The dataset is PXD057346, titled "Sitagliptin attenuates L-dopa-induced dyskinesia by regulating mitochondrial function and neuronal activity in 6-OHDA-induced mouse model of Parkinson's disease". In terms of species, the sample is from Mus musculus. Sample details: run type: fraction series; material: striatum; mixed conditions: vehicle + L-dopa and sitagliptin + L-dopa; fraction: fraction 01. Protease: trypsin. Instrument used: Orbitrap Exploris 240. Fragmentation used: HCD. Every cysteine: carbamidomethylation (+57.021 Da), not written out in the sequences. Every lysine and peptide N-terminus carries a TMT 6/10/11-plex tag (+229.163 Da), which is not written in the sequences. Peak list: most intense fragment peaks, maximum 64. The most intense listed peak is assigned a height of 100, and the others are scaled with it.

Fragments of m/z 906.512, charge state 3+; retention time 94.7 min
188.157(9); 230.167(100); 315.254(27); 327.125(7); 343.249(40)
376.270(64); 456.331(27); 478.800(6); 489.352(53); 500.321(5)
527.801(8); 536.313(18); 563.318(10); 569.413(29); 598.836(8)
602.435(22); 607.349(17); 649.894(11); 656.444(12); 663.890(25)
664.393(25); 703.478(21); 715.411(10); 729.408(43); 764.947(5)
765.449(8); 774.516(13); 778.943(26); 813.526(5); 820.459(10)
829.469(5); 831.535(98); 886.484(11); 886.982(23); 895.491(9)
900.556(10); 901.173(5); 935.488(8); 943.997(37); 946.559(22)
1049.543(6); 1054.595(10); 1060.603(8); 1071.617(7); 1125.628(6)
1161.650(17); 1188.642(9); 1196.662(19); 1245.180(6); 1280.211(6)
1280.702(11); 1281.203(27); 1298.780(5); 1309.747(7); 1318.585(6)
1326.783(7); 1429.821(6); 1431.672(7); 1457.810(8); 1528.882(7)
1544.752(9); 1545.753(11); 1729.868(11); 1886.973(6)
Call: ILLSSGRDAALMVTNDGATILK (confidence 99%)
Modifications: only the fixed ones
Cleavages seen: 18 of 21
Protein match: T-complex protein 1 subunit beta (Cct2, P80314)
Order not shown by the fragments: S5-R7
Annotated peaks:
| m/z | ion |
|---|---|
| 230.17 | tag ion |
| 315.25 | a_1 |
| 343.25 | b_1 |
| 376.27 | y_1 |
| 456.33 | b_2 |
| 478.80 | b_7++ |
| 489.35 | y_2 |
| 527.80 | b_8-NH3++ |
| 536.31 | b_8++ |
| 563.32 | b_9-NH3++ |
| 569.41 | b_3 |
| 598.84 | b_10-NH3++ |
| 602.44 | y_3 |
| 607.35 | b_10++ |
| 656.44 | b_4 |
| 663.89 | b_11++ |
| 664.39 | b_11++ 13C |
| 703.48 | y_4 |
| 729.41 | b_12++ |
| 774.52 | y_5 |
| 778.94 | b_13++ |
| 813.53 | y_6-H2O |
| 820.46 | b_14-H2O++ |
| 829.47 | b_14++ |
| 831.54 | y_6 |
| 886.48 | b_15++ |
| 886.98 | b_15++ 13C |
| 935.49 | b_16-NH3++ |
| 944.00 | b_16++ |
| 946.56 | y_7 |
| 1049.54 | b_19-H2O++ |
| 1054.60 | b_8-NH3 |
| 1060.60 | y_8 |
| 1071.62 | b_8 |
| 1125.63 | b_9-NH3 |
| 1161.65 | y_9 |
| 1196.66 | b_10-NH3 |
| 1298.78 | a_11 |
| 1309.75 | b_11-NH3 |
| 1326.78 | b_11 |
| 1429.82 | a_12 |
| 1457.81 | b_12 |